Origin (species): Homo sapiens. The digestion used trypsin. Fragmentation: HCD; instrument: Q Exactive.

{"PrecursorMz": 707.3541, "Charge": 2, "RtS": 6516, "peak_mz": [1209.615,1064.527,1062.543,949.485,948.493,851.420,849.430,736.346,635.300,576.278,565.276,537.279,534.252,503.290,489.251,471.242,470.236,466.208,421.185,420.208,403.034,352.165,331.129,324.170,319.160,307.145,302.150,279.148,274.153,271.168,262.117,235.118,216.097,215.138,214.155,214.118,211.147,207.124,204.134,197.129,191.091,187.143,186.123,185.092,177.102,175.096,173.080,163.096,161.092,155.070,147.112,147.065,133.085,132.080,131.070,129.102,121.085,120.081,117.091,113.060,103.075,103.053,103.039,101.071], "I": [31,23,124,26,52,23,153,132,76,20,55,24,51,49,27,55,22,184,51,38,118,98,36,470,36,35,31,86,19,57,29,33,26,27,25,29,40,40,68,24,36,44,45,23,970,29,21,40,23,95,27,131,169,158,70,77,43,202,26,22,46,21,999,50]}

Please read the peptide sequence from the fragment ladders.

With m/z 707.3541 and charge 2+, the precursor has a neutral mass of 1412.694 Da.

y series read C-terminus first; origin at water plus a proton (19.018):
y1 147.112: +128.094 = K
y2 204.134: +57.022 = G
y3 319.160: +115.026 = D
y4 420.208: +101.048 = T
y5 534.252: +114.044 = N
y6 635.300: +101.048 = T
y7 736.346: +101.046 = T
y8 849.430: +113.084 = L/I
y9 948.493: +99.063 = V
y10 1062.543: +114.050 = N
y11 1209.615: +147.072 = F
From the last y ion up to MH+: 204.09 = F with the terminal +57.02

b ladder as read from the N-terminus, with a proton (1.007) as the base:
b ion 352.165: +351.158 = a stretch of undetermined residues
b ion 466.208: +114.043 = N
b ion 565.276: +99.068 = V

Matched to [+57.0215]-FFNVLTTNTDGK, 1412.694 Da calc. Telling L from I takes more than these masses.

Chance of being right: 0.90
Annotated peaks: 147.112 = y1, 204.134 = y2, 319.160 = y3, 420.208 = y4, 534.252 = y5, 635.300 = y6, 736.346 = y7, 849.430 = y8, 948.493 = y9, 1062.543 = y10, 1209.615 = y11, 352.165 = b2, 466.208 = b3, 565.276 = b4, 129.102 = y1-H2O, 186.123 = y2-H2O, 177.102 = a1, 324.170 = a2, 537.279 = a4, 187.143 = internal LT-CO, 197.129 = internal LT-H2O, 214.118 = internal NV, 215.138 = internal LT, 216.097 = internal TN, 262.117 = internal FN, 120.081 = immonium F, 121.085 = immonium F M+1